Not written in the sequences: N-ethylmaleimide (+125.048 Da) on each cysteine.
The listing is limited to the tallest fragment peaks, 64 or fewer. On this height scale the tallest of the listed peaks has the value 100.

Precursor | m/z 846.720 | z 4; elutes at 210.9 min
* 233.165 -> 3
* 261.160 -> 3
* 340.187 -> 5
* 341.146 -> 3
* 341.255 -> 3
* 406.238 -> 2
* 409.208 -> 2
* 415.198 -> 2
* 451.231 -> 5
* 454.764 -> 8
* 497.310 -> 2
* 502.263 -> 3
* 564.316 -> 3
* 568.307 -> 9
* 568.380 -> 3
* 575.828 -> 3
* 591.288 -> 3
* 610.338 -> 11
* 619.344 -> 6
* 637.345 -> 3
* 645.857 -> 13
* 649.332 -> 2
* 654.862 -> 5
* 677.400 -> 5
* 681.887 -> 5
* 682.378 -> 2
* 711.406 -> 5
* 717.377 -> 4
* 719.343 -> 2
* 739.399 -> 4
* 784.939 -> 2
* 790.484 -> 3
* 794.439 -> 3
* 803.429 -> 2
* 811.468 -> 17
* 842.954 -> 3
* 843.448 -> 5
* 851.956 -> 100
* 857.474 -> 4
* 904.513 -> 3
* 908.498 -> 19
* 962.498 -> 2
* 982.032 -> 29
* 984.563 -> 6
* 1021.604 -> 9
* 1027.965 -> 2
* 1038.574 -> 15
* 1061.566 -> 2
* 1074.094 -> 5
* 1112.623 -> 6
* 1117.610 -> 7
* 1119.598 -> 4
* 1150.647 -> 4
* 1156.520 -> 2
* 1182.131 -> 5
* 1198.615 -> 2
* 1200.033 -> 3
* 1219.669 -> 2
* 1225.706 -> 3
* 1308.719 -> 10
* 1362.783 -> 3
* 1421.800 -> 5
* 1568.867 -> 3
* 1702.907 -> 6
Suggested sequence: KLVNLNEPIESALFIPQDHLQGHILIFER
Certainty: high, 99%
Formula: C156H247N41O43; Share of listed intensity explained: 88%; Bonds covered: 21 of 28; From protein: Ubiquitin carboxyl-terminal hydrolase 7 (Usp7, Q9VYQ8); Protein's organism: Drosophila melanogaster; Observed mass: 3382.851 Da; Residues the ladder does not order: K1-V3, N4-L5, N6-E7, G22-H23, F27-R29
Ions assigned:
  233.165 int. LF-CO
  261.160 int. LF
  340.187 int. EPI
  341.146 int. NEP
  341.255 b_3
  406.238 b_7++
  451.231 y_3
  454.764 b_8++
  564.316 y_4
  568.307 y_14+++
  568.380 b_5
  575.828 b_10++
  591.288 int. PQDHL
  610.338 b_11-H2O++
  619.344 b_11++
  645.857 b_12-H2O++
  654.862 b_12++
  677.400 y_5
  681.887 y_11++
  711.406 b_13++
  739.399 y_12++
  784.939 b_14++
  790.484 y_6
  794.439 b_7-NH3
  803.429 y_13++
  811.468 b_7
  842.954 y_14-H2O++
  843.448 y_14-NH3++
  851.956 y_14++
  908.498 y_15++
  982.032 y_16++
  984.563 y_8
  1021.604 b_9
  1038.574 y_17++
  1074.094 y_18++
  1112.623 y_9
  1117.610 y_19++
  1150.647 b_10
  1182.131 y_20++
  1219.669 b_11-H2O
  1225.706 y_10
  1308.719 b_12
  1421.800 b_13
  1568.867 b_14
  1702.907 y_14

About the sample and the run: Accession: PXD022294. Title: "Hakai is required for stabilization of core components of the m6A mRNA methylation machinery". The sample was taken from Drosophila melanogaster. The sample: strain: S2R+; material: cells; genotype: control knockdown (lacZ dsRNA). Enzyme used for proteolysis: trypsin. Mass spectrometer Q Exactive Plus, fragmentation HCD.